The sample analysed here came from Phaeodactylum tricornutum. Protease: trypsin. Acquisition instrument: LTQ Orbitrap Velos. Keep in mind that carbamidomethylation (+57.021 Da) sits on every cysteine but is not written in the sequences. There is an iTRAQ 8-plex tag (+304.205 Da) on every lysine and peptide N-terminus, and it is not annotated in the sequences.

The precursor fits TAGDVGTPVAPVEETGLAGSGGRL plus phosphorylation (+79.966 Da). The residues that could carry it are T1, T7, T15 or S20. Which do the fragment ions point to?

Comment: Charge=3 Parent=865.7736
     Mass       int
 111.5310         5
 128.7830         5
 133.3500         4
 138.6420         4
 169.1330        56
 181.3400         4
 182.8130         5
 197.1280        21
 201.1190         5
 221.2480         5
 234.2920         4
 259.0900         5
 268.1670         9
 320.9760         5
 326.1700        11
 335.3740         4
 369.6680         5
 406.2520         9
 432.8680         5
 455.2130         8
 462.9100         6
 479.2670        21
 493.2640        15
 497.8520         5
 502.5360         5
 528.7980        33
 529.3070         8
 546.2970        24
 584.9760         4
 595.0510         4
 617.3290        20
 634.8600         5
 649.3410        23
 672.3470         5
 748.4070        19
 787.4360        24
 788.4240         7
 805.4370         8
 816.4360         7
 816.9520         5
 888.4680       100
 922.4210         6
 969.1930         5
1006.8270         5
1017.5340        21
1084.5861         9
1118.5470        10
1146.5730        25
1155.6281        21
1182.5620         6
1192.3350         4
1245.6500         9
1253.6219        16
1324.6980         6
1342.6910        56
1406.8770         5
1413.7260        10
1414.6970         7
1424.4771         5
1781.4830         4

T7 fits b4 at 649.3410 and b5 at 748.4070; the alternative, T1, fails to. y11 at 1017.5340, y12 at 1146.5730 and y14 at 1342.6910 can be matched with the modification on T7, but not with it on T15. Agreement with y6 at 546.2970, y12 at 1146.5730 and y14 at 1342.6910 is found for T7 but not for S20. Result: site T7, TAGDVGT[Phospho]PVAPVEETGLAGSGGRL.

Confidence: very strong, 99%
Fragment assignments:
b7-H3PO4: 888.4680
PV-CO internal: 169.1330
y14: 1342.6910
y12: 1146.5730
y9: 787.4360
y6: 546.2970
b4: 649.3410
y11: 1017.5340
b10-H3PO4: 1155.6281
PV internal: 197.1280
y7: 617.3290
b5: 748.4070
b10: 1253.6219
PVE internal: 326.1700
y15: 1413.7260
b9-H3PO4: 1084.5861
y13: 1245.6500
b6: 805.4370
PVEE internal: 455.2130
y14-H2O: 1324.6980
b9: 1182.5620
EE internal: 259.0900